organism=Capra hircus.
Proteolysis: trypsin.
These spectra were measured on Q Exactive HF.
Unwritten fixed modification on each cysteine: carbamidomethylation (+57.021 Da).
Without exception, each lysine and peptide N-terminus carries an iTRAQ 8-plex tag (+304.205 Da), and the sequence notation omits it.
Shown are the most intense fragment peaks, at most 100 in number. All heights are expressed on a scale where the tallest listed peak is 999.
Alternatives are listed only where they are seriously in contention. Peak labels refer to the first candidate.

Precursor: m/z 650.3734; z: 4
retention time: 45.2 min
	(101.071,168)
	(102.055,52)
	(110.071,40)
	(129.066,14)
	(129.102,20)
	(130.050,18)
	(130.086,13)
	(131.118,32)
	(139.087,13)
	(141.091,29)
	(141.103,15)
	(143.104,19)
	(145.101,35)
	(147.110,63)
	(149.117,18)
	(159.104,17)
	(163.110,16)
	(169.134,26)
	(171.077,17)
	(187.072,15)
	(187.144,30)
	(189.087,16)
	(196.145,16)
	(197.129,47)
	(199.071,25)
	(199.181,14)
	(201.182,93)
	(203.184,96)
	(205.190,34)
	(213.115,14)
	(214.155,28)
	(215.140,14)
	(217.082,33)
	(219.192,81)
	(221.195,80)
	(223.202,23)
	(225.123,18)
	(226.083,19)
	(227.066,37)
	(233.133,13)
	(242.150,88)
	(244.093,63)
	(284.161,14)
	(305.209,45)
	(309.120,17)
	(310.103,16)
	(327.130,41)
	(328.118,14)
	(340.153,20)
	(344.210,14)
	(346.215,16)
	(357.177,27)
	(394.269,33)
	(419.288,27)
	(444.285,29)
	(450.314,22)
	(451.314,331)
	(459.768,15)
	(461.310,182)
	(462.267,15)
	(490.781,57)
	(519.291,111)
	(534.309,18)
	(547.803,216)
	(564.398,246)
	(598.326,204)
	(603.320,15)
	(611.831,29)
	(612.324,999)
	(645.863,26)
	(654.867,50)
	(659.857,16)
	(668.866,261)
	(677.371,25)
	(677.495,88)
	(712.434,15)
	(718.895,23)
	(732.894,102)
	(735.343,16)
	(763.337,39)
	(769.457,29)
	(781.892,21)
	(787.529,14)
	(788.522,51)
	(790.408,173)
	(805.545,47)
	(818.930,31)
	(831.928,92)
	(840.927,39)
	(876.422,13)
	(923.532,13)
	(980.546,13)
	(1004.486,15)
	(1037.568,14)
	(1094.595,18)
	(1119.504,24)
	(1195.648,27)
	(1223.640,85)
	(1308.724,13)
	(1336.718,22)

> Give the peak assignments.
451.314 y1+ +K; 564.398 y2+ +I; 805.545 y4+ +QL; 461.310 b1+ +R; 712.434 b4+ +PPG; 769.457 b5+ +G; 923.532 b7+ +PG; 462.267 b7++; 980.546 b8+ +G; 490.781 b8++; 1037.568 b9+ +G; 519.291 b9++; 1094.595 b10+ +G; 547.803 b10++; 1223.640 b11+ +E; 612.324 b11++; 1336.718 b12+ +L; 668.866 b12++; 732.894 b13++ +Q; 790.408 b14++ +N(deam); 840.927 b15++ +T; 787.529 y4-H2O+; 788.522 y4-NH3+; 603.320 b11-H2O++; 659.857 b12-H2O++; 781.892 b14-NH3++; 831.928 b15-H2O++; 1195.648 a11+; 1308.724 a12+; 645.863 precursor-H2O++++; 187.072 int GE; 187.144 int TL-CO; 189.087 int N(deam)T-CO; 197.129 int TL-H2O; 199.071 int N(deam)T-H2O; 214.155 int LQ-CO; 215.140 int TL; 217.082 int N(deam)T; 242.150 int LQ; 244.093 int QN(deam); 357.177 int LQN(deam); 101.071 Q immonium; 102.055 E immonium; 305.209 whole tag

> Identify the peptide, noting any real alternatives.
RPPGGPGGGGELQN(deam)TLQLIK
Chance of being right: 0.98
Not ruled out: none

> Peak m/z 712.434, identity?
Peak at m/z 712.434, assigned b4+: the first 4 residues (RPPG), charge 1+.

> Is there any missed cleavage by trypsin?
The peptide contains none.

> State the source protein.
non-specific serine/threonine protein kinase (HIPK1, A0A8C2RDW3), residues 1287 to 1306 (not unique: other genes encoding it, 1).

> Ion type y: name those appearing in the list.
y1, y2 and y4.